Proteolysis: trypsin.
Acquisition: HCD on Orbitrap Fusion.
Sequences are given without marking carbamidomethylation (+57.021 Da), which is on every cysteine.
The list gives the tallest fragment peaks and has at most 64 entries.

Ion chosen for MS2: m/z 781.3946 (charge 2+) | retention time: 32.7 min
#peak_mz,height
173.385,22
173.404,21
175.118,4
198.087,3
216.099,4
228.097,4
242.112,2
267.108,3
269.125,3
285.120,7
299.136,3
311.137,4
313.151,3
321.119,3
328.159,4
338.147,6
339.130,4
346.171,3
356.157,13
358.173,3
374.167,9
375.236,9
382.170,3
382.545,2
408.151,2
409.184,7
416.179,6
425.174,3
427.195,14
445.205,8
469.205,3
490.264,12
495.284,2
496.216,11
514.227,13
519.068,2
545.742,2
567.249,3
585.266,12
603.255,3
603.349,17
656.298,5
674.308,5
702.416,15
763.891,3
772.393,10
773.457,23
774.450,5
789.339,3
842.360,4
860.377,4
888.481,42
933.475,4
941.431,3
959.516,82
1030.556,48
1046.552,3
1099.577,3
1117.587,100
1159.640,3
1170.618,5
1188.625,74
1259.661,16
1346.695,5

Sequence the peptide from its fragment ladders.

Converting the precursor at m/z 781.3946 (2+) to neutral mass gives 1560.775 Da.

Reading from the C-terminal end, the y series starts at water plus a proton (19.018):
y1 175.118: +156.100 = R
y3 375.236: +200.118 = a gap that fits L/I + S, or T + V (order open)
y4 490.264: +115.028 = D
y5 603.349: +113.085 = L/I
y6 702.416: +99.067 = V
y7 773.457: +71.041 = A
y8 888.481: +115.024 = perhaps D
y9 959.516: +71.035 = A
y10 1030.556: +71.040 = A
y11 1117.587: +87.031 = S
y12 1188.625: +71.038 = A
y13 1259.661: +71.036 = A
y14 1346.695: +87.034 = S
MH+ - last y ion: 215.09 = a gap that fits N + T, or Q + S (order open)

b ladder from the N-terminus, baseline proton = 1.007:
b 216.099: +215.092 = a gap that fits N + T, or Q + S (order open)
b 374.167: +158.068 = a gap that fits A + S, or G + T (order open)
b 445.205: +71.038 = A
b 674.308: +229.103 = a gap that fits Q + T (order open)
b 789.339: +115.031 = perhaps D
b 860.377: +71.038 = A

Sequence with mass gaps: [215.092]SAASAA[115.031]AVLD[200.118]R. Mass does not tell L from I, so L stands for either.

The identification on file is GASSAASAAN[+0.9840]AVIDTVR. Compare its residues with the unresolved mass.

215.092 = GAS (calculated 215.091)
115.031 = N[+0.9840] (calculated 115.027)
200.118 = TV (calculated 200.116)
Its calculated mass is 1560.774 Da, and the precursor gives 1560.775.

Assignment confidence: very high, 99%
Peak identities: 175.118 y1, 198.087 b3-18, 216.099 b3, 285.120 b4-18, 346.171 a5, 356.157 b5-18, 374.167 b5, 375.236 y3, 427.195 b6-18, 445.205 b6, 490.264 y4, 514.227 b7-18, 585.266 b8-18, 603.349 y5, 656.298 b9-18, 674.308 b9, 702.416 y6, 772.393 precursor-18^2, 773.457 y7, 789.339 b10, 842.360 b11-18, 860.377 b11, 888.481 y8, 941.431 b12-18, 959.516 y9, 1030.556 y10, 1099.577 y11-18, 1117.587 y11, 1170.618 y12-18, 1188.625 y12, 1259.661 y13, 1346.695 y14